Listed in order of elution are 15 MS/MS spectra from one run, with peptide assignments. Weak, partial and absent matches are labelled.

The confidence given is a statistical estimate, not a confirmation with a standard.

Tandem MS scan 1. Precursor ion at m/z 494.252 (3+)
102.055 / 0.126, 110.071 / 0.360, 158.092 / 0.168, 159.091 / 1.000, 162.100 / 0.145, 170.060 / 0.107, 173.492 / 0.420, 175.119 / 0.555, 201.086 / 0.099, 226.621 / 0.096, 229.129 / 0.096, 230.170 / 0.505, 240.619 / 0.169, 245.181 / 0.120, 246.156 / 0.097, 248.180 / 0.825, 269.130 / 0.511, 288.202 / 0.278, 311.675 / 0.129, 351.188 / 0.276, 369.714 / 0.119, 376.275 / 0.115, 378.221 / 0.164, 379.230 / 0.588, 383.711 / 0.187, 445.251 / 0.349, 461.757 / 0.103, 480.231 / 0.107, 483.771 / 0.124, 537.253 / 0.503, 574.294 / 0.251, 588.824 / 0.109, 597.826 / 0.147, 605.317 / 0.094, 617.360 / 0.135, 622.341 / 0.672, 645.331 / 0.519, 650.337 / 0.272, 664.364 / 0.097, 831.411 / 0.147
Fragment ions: [(102.055, "imm(E)"), (110.071, "imm(H)"), (158.092, "y1-17"), (159.091, "imm(W)"), (175.119, "y1"), (201.086, "internal-AE"), (229.129, "y2-17"), (240.619, "b4^2+"), (246.156, "y2"), (269.130, "b5^2+"), (351.188, "b3"), (445.251, "y4"), (480.231, "b4"), (537.253, "b5"), (574.294, "y5"), (622.341, "a6"), (645.331, "y6"), (650.337, "b6"), (831.411, "y7")]
Suggested sequence: RGHEGLWAEAQAR - 99%

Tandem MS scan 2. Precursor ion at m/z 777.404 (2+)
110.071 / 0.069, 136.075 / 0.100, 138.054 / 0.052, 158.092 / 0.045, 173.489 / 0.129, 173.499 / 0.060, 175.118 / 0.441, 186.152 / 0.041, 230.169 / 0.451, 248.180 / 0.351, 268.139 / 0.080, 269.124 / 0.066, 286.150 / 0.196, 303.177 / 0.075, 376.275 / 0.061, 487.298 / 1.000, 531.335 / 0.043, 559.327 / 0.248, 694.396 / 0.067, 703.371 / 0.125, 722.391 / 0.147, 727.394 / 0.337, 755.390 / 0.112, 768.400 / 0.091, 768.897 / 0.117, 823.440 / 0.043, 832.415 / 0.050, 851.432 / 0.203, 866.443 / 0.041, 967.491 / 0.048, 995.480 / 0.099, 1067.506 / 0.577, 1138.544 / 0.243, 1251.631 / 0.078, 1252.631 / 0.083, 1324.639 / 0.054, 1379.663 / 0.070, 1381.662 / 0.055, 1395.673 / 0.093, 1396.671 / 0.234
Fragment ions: [(136.075, "imm(Y)"), (158.092, "y1-17"), (175.118, "y1"), (230.169, "intact tag"), (286.150, "y2-17"), (303.177, "y2"), (487.298, "y4"), (531.335, "a2"), (559.327, "b2"), (694.396, "a3"), (703.371, "y6"), (722.391, "b3"), (768.400, "precursor-18^2+"), (768.897, "precursor-18^2+ isotope"), (823.440, "a4"), (832.415, "y7"), (851.432, "b4"), (995.480, "y8"), (1067.506, "b6"), (1138.544, "b7"), (1251.631, "b8"), (1252.631, "b8 isotope")]
Suggested sequence: [+229.1629]-TK[+100.0160]YETDAIQR - 90%

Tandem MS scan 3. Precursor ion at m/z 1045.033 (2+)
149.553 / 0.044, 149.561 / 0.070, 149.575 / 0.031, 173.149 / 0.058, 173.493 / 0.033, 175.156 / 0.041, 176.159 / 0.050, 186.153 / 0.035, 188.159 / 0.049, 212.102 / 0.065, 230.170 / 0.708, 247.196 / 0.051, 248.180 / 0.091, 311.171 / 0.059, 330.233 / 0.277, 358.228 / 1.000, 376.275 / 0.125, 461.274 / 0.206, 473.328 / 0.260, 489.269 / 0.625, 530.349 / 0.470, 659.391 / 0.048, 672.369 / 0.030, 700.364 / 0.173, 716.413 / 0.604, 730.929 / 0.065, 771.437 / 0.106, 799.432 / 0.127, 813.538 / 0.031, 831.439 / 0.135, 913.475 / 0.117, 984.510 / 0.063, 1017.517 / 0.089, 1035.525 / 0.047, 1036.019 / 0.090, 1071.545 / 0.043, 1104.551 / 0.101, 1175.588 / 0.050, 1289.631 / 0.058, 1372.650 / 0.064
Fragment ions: [(212.102, "internal-PN"), (230.170, "intact tag"), (311.171, "internal-PNV"), (330.233, "a1"), (358.228, "b1"), (376.275, "y1"), (461.274, "a2"), (473.328, "y2"), (489.269, "b2"), (530.349, "y3"), (659.391, "y4"), (672.369, "a4"), (700.364, "b4"), (716.413, "y5"), (771.437, "a5"), (799.432, "b5"), (831.439, "y6"), (913.475, "b6"), (984.510, "b7"), (1017.517, "y7"), (1035.525, "precursor-18^2+"), (1036.019, "precursor-17^2+"), (1071.545, "b8"), (1104.551, "y8"), (1175.588, "y9"), (1289.631, "y10"), (1372.650, "b10")]
Suggested sequence: [+229.1629]-QMPNVNASWDGEGPK[+229.1629] as its M+1 isotope - 99%

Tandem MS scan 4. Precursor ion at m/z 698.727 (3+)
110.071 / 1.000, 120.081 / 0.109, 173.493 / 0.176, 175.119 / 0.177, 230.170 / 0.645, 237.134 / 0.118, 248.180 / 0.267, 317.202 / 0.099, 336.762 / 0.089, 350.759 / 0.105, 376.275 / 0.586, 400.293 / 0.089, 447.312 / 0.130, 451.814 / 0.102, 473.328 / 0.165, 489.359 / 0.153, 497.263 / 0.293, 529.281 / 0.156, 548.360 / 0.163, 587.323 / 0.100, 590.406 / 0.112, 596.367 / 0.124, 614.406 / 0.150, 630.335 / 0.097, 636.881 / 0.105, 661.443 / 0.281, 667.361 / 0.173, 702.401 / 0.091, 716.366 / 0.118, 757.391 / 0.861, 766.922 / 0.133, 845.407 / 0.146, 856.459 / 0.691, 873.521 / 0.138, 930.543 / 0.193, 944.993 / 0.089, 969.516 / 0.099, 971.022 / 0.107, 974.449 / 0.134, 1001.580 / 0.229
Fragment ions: [(110.071, "imm(H)"), (230.170, "intact tag"), (237.134, "internal-VH"), (317.202, "b1"), (376.275, "y1"), (489.359, "y2"), (497.263, "b7^2+"), (529.281, "b3"), (590.406, "y3"), (661.443, "y4"), (757.391, "b5"), (856.459, "b6"), (873.521, "y6"), (930.543, "y7"), (1001.580, "y8")]
Suggested sequence: [+229.1629]-SPDLDVHVAGPDATLK[+229.1629] as its M+1 isotope - 99%

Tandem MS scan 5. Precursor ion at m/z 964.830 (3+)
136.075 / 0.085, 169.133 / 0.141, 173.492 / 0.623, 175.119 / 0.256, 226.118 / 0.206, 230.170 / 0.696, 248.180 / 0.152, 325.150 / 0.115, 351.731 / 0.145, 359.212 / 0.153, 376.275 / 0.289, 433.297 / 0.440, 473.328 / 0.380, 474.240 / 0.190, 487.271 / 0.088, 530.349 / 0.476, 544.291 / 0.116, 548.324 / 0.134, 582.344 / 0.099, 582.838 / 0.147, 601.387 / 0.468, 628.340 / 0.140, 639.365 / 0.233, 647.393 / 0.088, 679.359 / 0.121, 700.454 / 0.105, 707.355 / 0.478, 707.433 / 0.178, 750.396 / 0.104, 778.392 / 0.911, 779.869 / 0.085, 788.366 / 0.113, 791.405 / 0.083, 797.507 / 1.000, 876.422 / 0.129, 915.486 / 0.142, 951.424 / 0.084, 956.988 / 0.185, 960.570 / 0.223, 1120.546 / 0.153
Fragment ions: [(136.075, "imm(Y)"), (226.118, "internal-PAG"), (230.170, "intact tag"), (359.212, "b1"), (376.275, "y1"), (473.328, "y2"), (487.271, "b2"), (530.349, "y3"), (544.291, "b3"), (601.387, "y4"), (679.359, "a4"), (700.454, "y5"), (707.355, "b4"), (750.396, "a5"), (778.392, "b5"), (797.507, "y6"), (956.988, "y17-17^2+"), (960.570, "y7"), (1120.546, "b9")]
Suggested sequence: [+229.1629]-EQGYAPSGTVNQNPAGMYPVAGPK[+229.1629] as its M+1 isotope - 95%

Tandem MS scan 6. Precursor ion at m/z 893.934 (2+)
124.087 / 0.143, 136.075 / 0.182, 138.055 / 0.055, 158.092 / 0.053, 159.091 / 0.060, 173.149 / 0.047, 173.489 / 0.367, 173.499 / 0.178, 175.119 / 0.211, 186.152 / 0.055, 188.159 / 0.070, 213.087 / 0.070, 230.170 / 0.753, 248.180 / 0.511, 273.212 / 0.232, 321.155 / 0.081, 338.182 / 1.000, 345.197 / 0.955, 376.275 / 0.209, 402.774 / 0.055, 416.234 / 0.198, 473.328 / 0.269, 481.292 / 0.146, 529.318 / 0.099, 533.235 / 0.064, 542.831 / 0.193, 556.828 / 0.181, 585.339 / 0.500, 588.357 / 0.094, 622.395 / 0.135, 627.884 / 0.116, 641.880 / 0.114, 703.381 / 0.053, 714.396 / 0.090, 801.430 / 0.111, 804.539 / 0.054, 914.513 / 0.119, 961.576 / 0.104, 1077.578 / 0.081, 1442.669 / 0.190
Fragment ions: [(136.075, "imm(Y)"), (158.092, "y1-17"), (175.119, "y1"), (213.087, "internal-PD"), (230.170, "intact tag"), (321.155, "y2-17"), (338.182, "y2"), (345.197, "b1"), (416.234, "b2"), (529.318, "b3"), (533.235, "y4-17"), (714.396, "b5"), (801.430, "b6"), (914.513, "b7"), (1077.578, "b8"), (1442.669, "y12")]
Suggested sequence: [+229.1629]-N[+0.9840]ALANSLYC[+57.0215]PDYR - 99%

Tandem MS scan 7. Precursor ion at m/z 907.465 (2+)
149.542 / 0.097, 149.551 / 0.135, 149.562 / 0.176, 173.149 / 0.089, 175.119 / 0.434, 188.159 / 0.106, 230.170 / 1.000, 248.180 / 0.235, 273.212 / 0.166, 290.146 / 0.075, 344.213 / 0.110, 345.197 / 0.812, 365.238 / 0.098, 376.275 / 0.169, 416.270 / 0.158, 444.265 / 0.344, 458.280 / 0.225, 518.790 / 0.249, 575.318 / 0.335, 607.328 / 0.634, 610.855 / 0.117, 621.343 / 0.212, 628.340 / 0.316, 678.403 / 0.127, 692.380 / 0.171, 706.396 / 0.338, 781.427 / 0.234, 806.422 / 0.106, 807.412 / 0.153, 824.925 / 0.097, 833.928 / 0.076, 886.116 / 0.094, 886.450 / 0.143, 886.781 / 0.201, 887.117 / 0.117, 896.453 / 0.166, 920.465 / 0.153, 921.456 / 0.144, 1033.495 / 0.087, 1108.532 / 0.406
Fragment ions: [(230.170, "intact tag"), (345.197, "b1"), (416.270, "a2"), (444.265, "b2"), (607.328, "b3"), (678.403, "a4"), (706.396, "b4"), (781.427, "y4"), (824.925, "b10^2+"), (896.453, "y5"), (1033.495, "b7"), (1108.532, "y7")]
Suggested sequence: [+229.1629]-DVYVPDDK[+229.1629]EEF - 99%

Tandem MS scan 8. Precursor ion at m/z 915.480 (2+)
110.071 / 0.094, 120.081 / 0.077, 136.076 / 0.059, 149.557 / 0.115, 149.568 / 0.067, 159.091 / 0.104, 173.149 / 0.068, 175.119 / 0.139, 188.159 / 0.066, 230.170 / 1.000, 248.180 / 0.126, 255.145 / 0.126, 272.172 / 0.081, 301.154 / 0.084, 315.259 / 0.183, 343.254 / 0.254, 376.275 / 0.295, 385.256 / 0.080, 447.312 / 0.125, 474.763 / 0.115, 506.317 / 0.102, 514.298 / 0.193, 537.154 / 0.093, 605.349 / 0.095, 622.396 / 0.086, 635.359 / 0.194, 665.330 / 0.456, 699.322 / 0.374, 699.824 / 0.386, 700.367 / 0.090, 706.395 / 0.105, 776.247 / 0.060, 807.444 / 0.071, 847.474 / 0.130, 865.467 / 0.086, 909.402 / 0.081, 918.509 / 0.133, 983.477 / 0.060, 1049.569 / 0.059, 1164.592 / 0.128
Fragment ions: [(120.081, "imm(F)"), (175.119, "y1"), (230.170, "intact tag"), (255.145, "y2-17"), (272.172, "y2"), (385.256, "y3"), (514.298, "y4"), (605.349, "b2"), (700.367, "y6"), (847.474, "b4"), (918.509, "b5"), (983.477, "y9")]
Suggested sequence: [+229.1629]-FK[+100.0160]LEAPDADELPR - 90%

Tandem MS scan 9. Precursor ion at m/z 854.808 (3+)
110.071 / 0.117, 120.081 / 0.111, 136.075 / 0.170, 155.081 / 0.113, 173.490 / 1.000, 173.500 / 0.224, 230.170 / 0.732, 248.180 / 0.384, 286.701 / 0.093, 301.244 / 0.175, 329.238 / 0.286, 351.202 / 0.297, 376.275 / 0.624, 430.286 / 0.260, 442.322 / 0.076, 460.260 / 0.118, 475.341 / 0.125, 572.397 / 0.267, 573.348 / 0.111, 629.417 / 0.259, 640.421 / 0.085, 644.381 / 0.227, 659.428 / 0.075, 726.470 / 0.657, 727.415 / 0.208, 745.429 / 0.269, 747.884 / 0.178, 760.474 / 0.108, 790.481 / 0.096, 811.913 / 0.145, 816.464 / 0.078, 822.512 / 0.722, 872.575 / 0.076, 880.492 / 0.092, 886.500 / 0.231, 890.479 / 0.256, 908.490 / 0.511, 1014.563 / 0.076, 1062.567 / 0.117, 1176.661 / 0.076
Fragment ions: [(136.075, "imm(Y)"), (155.081, "internal-PG"), (230.170, "intact tag"), (286.701, "y3^2+"), (351.202, "internal-PGPV"), (376.275, "y1"), (460.260, "b2"), (475.341, "y2"), (572.397, "y3"), (573.348, "b3"), (629.417, "y4"), (644.381, "b4"), (726.470, "y5"), (727.415, "b5-18"), (745.429, "b5"), (880.492, "a6"), (886.500, "y6"), (890.479, "b6-18"), (908.490, "b6"), (1062.567, "b8")]
Suggested sequence: [+229.1629]-TELATYPGITVSNVC[+57.0215]PGPVK[+229.1629] as its M+1 isotope - 99%

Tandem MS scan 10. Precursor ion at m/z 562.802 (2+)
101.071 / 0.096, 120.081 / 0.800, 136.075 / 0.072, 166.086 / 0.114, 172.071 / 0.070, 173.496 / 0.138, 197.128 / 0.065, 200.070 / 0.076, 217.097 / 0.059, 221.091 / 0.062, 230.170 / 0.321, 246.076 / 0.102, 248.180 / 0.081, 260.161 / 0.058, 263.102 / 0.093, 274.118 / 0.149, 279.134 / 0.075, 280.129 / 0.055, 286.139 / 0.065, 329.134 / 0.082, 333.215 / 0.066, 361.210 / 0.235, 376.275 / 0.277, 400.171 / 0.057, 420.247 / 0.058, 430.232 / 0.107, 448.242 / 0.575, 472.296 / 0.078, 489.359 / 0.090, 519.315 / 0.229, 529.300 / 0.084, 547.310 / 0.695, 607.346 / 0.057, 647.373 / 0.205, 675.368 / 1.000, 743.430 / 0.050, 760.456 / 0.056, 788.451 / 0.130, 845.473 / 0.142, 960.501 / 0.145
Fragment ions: [(101.071, "imm(Q)"), (120.081, "imm(F)"), (166.086, "y1"), (172.071, "internal-GN"), (230.170, "intact tag"), (263.102, "y2-17"), (280.129, "y2"), (333.215, "a1"), (361.210, "b1"), (420.247, "a2"), (430.232, "b2-18"), (448.242, "b2"), (519.315, "a3"), (529.300, "b3-18"), (547.310, "b3"), (647.373, "a4"), (675.368, "b4"), (760.456, "a5"), (788.451, "b5"), (845.473, "b6")]
Suggested sequence: [+229.1629]-MSVQLGNF - 99%

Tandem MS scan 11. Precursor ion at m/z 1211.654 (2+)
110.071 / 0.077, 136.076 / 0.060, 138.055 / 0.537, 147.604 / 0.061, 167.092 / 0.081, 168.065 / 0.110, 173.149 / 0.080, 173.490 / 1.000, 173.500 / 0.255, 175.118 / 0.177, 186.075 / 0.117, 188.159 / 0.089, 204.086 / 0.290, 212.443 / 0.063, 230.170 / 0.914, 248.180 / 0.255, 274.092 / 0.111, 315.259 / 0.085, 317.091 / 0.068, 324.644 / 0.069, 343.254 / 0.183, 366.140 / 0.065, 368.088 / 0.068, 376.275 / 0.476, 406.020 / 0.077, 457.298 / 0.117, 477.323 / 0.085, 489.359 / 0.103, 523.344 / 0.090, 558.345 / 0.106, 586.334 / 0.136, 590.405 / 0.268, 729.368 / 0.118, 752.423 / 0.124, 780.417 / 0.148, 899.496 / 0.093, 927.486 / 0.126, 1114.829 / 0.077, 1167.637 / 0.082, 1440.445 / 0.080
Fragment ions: [(110.071, "imm(H)"), (230.170, "intact tag"), (315.259, "a1"), (343.254, "b1"), (376.275, "y1"), (457.298, "b2"), (489.359, "y2"), (558.345, "a3"), (586.334, "b3"), (590.405, "y3"), (729.368, "b10^2+"), (752.423, "a4"), (780.417, "b4"), (899.496, "a5"), (927.486, "b5"), (1167.637, "y8")]
Suggested sequence: [+229.1629]-LNEH[+57.0215]FLNTSDFLDTIK[+229.1629] - 75%

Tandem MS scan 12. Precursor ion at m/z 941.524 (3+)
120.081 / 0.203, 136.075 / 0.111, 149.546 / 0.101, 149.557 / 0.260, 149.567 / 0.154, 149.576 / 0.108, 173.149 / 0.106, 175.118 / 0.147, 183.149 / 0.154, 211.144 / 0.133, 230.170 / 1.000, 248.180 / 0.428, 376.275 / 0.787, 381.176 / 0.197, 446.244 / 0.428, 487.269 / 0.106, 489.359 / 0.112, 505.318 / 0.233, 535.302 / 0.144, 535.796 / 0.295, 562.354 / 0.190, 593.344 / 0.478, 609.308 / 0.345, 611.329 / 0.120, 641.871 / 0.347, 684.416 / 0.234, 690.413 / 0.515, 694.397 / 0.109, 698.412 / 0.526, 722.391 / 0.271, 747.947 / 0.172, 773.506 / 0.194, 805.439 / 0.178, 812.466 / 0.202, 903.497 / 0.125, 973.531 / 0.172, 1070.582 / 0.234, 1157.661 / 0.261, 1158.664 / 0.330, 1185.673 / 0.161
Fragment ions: [(183.149, "internal-PL-28"), (211.144, "internal-PL"), (230.170, "intact tag"), (376.275, "y1"), (381.176, "internal-PPAN[+0.9840]"), (487.269, "y6^2+"), (535.796, "y7^2+"), (562.354, "y2"), (593.344, "b5^2+"), (641.871, "b6^2+"), (690.413, "y3"), (698.412, "b7^2+"), (722.391, "internal-PWEPLV"), (747.947, "b8^2+"), (773.506, "b2"), (805.439, "y4"), (812.466, "b9^2+"), (973.531, "y6"), (1070.582, "y7"), (1185.673, "b5")]
Suggested sequence: [+229.1629]-WK[+229.1629]PWEPLVEEPPAN[+0.9840]QWK[+229.1629] - 98%

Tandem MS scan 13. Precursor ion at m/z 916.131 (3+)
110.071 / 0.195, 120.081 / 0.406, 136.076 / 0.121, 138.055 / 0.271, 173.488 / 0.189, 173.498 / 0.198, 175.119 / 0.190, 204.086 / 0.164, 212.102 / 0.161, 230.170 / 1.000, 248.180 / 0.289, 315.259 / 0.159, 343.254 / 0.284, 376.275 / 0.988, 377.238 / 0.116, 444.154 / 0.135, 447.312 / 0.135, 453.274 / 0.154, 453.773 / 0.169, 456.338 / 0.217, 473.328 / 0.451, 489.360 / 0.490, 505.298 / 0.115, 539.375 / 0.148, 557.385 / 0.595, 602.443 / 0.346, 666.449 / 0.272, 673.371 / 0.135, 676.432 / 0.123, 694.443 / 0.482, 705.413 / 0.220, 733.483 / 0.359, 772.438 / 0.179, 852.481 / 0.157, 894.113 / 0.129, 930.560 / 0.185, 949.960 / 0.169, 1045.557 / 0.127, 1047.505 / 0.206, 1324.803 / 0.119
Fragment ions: [(120.081, "imm(F)"), (230.170, "intact tag"), (376.275, "y1"), (444.154, "internal-PC[+57.0215]AD"), (473.328, "y2"), (705.413, "b5"), (852.481, "b6"), (930.560, "y6")]
Suggested sequence: [+229.1629]-AVASFFSSSC[+57.0215]VPC[+57.0215]ADPVNFPK[+229.1629] as its M+1 isotope - 80%

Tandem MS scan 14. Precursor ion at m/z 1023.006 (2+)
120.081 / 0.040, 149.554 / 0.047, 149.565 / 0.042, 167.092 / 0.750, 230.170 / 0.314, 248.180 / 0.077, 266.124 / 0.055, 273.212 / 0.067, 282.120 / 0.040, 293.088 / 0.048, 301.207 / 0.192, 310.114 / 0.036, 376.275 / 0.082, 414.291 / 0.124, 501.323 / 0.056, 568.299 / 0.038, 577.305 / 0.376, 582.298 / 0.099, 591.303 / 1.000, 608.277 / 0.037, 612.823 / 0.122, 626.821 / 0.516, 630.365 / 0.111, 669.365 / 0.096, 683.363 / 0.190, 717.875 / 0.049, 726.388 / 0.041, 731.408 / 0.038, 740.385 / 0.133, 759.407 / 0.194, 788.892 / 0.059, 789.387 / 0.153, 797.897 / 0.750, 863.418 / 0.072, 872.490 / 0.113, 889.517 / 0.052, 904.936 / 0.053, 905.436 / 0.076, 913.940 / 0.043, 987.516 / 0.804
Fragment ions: [(230.170, "intact tag"), (266.124, "internal-H[+57.0215]A"), (273.212, "a1"), (282.120, "internal-DH[+57.0215]-28"), (301.207, "b1"), (310.114, "internal-DH[+57.0215]"), (414.291, "b2"), (501.323, "b3"), (582.298, "b8-18^2+"), (591.303, "b8^2+"), (626.821, "b9^2+"), (630.365, "b4"), (683.363, "b10^2+"), (731.408, "a5"), (740.385, "b11^2+"), (759.407, "b5"), (788.892, "b12-18^2+"), (789.387, "b12-17^2+"), (797.897, "b12^2+"), (863.418, "b13^2+"), (872.490, "b6"), (904.936, "b14-18^2+"), (905.436, "b14-17^2+"), (913.940, "b14^2+"), (987.516, "b7")]
Suggested sequence: [+229.1629]-AISEELDH[+57.0215]ALNDMTSI - 90%

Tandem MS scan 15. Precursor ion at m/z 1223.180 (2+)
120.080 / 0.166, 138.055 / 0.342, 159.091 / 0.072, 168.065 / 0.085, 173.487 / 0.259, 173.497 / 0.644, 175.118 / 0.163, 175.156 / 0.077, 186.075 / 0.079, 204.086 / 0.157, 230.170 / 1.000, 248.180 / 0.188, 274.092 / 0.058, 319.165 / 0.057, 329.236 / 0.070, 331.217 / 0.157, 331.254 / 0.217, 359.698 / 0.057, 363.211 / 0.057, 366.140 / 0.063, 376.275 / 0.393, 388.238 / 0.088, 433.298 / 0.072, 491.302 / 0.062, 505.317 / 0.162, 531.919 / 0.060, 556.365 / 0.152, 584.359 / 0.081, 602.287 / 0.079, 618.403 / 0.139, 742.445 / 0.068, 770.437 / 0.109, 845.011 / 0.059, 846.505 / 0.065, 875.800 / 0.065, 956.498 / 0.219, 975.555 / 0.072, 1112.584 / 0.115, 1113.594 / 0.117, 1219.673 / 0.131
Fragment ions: [(120.080, "imm(F)"), (159.091, "imm(W)"), (230.170, "intact tag"), (331.217, "b1"), (376.275, "y1"), (388.238, "b2"), (505.317, "y2"), (556.365, "a4"), (584.359, "b4"), (618.403, "y3"), (742.445, "a5"), (770.437, "b5"), (846.505, "y5"), (956.498, "b7"), (975.555, "y6"), (1112.584, "b9"), (1113.594, "b9 isotope"), (1219.673, "y8")]
Suggested sequence: [+229.1629]-TGPVWADVGIPFEEVLEK[+229.1629] as its M+1 isotope - 99%

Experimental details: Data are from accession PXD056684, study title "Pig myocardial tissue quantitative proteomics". Taxonomy: Sus scrofa domesticus. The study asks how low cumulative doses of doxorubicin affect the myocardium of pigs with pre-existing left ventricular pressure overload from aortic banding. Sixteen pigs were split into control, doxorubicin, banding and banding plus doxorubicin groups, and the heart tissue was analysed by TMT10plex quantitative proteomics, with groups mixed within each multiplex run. Conditions of this sample: strain: Large White; material: myocardial tissue. Proteins were subjected to digestion with trypsin. Which instrument and fragmentation? Orbitrap Fusion and HCD.